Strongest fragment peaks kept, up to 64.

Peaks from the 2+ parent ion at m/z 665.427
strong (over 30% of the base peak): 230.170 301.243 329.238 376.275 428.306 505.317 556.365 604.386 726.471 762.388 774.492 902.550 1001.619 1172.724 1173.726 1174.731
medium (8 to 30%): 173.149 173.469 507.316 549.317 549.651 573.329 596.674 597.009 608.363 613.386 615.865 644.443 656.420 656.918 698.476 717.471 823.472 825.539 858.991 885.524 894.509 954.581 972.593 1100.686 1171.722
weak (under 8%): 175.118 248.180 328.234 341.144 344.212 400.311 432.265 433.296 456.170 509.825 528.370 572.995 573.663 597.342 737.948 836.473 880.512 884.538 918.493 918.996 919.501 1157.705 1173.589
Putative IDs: {"(+229.16)-VVQGIVEK(+229.16)": "very high"}
PTMs: a TMT 6/10/11-plex tag on the N-terminus and a TMT 6/10/11-plex tag on K8
Elemental formula: C55[13C]8H110N12[15N]2O16
Intensity explained: 61%
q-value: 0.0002
Protein: thioredoxin-dependent peroxiredoxin (CTHT_0063520, G0SEF1)
Protein's organism: Chaetomium thermophilum
Precursor neutral mass: 1328.839 Da
Fragment matches: intact tag at 230.170 | a(1) at 301.243 | b(1) at 329.238 | y(1) at 376.275 | a(2) at 400.311 | b(2) at 428.306 | y(2) at 505.317 | a(3) at 528.370 | b(3) at 556.365 | y(3) at 604.386 | b(4) at 613.386 | p-H2O++ at 656.420 | p-NH3++ at 656.918 | a(5) at 698.476 | y(4) at 717.471 | b(5) at 726.471 | y(5) at 774.492 | b(6) at 825.539 | y(6)-H2O at 884.538 | y(6)-NH3 at 885.524 | y(6) at 902.550 | b(7) at 954.581 | y(7) at 1001.619

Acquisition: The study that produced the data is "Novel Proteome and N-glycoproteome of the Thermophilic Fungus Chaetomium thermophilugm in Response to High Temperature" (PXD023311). This one is from Thermochaetoides thermophila. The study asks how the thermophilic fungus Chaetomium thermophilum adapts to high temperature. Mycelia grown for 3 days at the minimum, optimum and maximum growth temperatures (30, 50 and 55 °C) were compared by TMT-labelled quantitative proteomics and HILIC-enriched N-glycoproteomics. The sample: strain: CGMCC 3.17990; material: mycelium; medium: CCM medium; time: 3 days growth; temperature: 30, 50 and 55 °C mixed in one TMT set; fraction: 9. The proteins had been digested by trypsin. Recorded with HCD fragmentation (instrument: Q Exactive Plus).